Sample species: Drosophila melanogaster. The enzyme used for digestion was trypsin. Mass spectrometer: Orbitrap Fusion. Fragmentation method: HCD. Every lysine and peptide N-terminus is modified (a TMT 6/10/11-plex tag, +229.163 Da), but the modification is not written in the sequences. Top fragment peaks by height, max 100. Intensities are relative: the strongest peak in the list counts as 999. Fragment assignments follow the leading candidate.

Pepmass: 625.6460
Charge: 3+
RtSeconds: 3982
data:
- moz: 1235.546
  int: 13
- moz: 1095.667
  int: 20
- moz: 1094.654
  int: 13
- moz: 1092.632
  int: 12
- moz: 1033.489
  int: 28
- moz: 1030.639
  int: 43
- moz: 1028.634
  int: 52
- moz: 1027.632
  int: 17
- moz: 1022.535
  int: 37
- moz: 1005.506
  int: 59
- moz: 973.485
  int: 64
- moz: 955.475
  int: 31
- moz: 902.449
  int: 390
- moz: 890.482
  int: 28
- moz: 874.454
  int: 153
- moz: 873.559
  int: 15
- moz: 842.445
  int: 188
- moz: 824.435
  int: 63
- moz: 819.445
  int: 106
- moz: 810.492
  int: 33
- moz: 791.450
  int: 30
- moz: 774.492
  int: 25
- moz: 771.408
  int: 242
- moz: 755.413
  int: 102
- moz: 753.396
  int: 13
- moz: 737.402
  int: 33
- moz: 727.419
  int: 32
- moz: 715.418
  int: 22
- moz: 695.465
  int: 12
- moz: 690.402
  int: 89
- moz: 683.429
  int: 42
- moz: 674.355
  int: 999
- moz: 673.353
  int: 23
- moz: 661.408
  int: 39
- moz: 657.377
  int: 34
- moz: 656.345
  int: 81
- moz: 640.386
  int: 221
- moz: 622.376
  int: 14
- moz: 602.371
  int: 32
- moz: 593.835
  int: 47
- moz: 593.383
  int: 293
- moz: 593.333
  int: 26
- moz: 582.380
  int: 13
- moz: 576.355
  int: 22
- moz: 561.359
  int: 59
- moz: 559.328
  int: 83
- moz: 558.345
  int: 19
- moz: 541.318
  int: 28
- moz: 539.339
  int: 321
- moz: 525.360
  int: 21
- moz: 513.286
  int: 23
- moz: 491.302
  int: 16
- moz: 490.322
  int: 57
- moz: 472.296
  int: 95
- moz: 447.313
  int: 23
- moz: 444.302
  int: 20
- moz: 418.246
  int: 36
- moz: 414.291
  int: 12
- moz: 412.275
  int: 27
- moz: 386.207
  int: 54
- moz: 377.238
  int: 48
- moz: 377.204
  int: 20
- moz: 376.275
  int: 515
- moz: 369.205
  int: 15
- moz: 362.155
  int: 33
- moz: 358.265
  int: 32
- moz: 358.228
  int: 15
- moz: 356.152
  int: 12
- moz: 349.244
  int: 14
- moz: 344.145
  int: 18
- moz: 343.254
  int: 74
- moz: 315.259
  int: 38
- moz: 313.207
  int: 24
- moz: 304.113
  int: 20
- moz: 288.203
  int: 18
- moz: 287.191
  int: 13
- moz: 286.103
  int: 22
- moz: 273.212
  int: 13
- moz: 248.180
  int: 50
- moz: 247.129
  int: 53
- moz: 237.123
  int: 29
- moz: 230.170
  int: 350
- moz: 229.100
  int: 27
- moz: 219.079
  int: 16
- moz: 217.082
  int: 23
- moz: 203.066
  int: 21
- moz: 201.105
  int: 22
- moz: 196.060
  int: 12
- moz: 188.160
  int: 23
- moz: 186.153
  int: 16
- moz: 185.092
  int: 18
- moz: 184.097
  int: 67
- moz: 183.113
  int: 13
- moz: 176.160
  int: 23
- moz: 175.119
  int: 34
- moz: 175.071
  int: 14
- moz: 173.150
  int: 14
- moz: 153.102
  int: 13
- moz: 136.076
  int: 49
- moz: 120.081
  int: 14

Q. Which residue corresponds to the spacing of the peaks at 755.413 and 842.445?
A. Gap 87.032: serine (S), residue mass 87.032.

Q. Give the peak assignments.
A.
376.275 → y1 +K
539.339 → y2 +Y
640.386 → y3 +T
755.413 → y4 +D
842.445 → y5 +S
973.485 → y6 +M
343.254 → b1 +L
472.296 → b2 +E
559.328 → b3 +S
674.355 → b4 +D
771.408 → b5 +P
902.449 → b6 +M
1033.489 → b7 +M
1235.546 → b9 +SD
358.265 → y1-H2O
622.376 → y3-H2O
737.402 → y4-H2O
369.205 → y4-H2O²⁺
824.435 → y5-H2O
955.475 → y6-H2O
541.318 → b3-H2O
656.345 → b4-H2O
753.396 → b5-H2O
315.259 → a1
444.302 → a2
874.454 → a6
175.071 → internal SD-CO
201.105 → internal PM-CO
203.066 → internal SD
217.082 → internal ES
219.079 → internal MS
229.100 → internal PM
286.103 → internal SDT-H2O
304.113 → internal SDT
136.076 → imm(Y)
230.170 → cleaved tag

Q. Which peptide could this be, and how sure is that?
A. LESDPMMSDTYK, near certain, 99%

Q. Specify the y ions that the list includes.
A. y1, y2, y3, y4, y5 and y6.

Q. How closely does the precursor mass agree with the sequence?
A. The calculated m/z equals 625.6475; accordingly, the error equals -2.4 ppm.